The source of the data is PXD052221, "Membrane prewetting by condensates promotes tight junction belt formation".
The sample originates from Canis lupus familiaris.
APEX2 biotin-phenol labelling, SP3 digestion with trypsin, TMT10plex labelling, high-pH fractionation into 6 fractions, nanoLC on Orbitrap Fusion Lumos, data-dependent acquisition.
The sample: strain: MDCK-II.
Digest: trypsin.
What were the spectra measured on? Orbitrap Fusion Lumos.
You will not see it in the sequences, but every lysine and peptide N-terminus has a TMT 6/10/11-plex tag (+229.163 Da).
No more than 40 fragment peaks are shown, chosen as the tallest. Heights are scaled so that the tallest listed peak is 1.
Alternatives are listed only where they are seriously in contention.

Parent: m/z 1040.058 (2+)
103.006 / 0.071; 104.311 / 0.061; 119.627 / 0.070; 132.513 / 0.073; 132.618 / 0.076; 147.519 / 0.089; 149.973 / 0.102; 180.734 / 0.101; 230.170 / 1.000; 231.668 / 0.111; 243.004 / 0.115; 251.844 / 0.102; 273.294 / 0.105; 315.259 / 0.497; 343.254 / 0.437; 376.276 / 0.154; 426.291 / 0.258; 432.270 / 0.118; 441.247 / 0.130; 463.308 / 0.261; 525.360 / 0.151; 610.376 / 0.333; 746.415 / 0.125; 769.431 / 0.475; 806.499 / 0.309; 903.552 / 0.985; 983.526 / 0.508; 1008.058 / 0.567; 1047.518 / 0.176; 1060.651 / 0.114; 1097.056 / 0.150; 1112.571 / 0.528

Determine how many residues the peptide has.
14 amino acid residues.

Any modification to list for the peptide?
Yes, it carries oxidation on M2.

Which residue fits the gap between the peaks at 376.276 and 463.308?
Difference 87.032, in line with serine (S) (residue mass 87.032).

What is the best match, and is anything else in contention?
IM[Oxidation]VEDVDEPPVFSK
Reliability: 99%
Could also be: nothing close

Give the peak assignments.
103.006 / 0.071 [?]; 104.311 / 0.061 [?]; 119.627 / 0.070 [?]; 132.513 / 0.073 [?]; 132.618 / 0.076 [?]; 147.519 / 0.089 [?]; 149.973 / 0.102 [?]; 180.734 / 0.101 [?]; 230.170 / 1.000 [whole tag]; 231.668 / 0.111 [?]; 243.004 / 0.115 [?]; 251.844 / 0.102 [?]; 273.294 / 0.105 [?]; 315.259 / 0.497 [a1]; 343.254 / 0.437 [b1]; 376.276 / 0.154 [y1]; 426.291 / 0.258 [b2-CH4SO]; 432.270 / 0.118 [?]; 441.247 / 0.130 [int PPVF]; 463.308 / 0.261 [y2]; 525.360 / 0.151 [b3-CH4SO]; 610.376 / 0.333 [y3]; 746.415 / 0.125 [?]; 769.431 / 0.475 [b5-CH4SO]; 806.499 / 0.309 [y5]; 903.552 / 0.985 [y6]; 983.526 / 0.508 [b7-CH4SO]; 1008.058 / 0.567 [precursor-CH4SO(2+)]; 1047.518 / 0.176 [b7]; 1060.651 / 0.114 [?]; 1097.056 / 0.150 [?]; 1112.571 / 0.528 [b8-CH4SO]